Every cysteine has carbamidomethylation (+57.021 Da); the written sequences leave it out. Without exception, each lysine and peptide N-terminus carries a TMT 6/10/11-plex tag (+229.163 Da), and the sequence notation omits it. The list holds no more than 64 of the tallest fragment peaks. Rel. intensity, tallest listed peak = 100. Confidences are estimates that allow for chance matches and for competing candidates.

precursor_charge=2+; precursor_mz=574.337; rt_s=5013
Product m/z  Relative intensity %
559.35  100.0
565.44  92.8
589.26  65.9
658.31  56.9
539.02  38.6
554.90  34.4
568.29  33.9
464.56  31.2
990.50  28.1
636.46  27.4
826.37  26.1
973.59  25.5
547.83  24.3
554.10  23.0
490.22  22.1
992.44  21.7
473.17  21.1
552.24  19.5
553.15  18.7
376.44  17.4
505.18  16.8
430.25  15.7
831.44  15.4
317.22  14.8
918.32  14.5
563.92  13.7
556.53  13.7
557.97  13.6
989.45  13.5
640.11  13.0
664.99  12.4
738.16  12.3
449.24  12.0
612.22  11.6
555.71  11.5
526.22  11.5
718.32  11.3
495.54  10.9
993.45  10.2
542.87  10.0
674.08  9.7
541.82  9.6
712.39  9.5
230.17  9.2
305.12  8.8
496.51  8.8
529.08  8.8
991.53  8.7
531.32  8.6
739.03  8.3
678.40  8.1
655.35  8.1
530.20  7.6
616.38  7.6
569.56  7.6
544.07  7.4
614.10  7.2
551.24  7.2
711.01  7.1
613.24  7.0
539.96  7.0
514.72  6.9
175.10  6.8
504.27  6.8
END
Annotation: 175.10 (y1); 490.22 (y4); 589.26 (y5); 718.32 (y6); 831.44 (y7); 317.22 (b1); 430.25 (b2); 559.35 (b3); 658.31 (b4); 826.37 (b6); 973.59 (b7); 305.12 (y2-NH3); 531.32 (a3); 565.44 (prec-H2O++)
Peptide call: SLEVPAFR, 99%
Calculated monoisotopic mass: 1146.6600 Da | Share of listed intensity explained: 40% | Cleavages seen: 6 of 7 | Neutral mass: 1146.659 Da

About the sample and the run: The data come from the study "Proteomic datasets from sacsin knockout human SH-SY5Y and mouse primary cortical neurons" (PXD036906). In terms of species, the sample is from Mus musculus. The digest was prepared with trypsin. Fragmentation used: CID. Fragment m/z values are accurate only to about 0.5.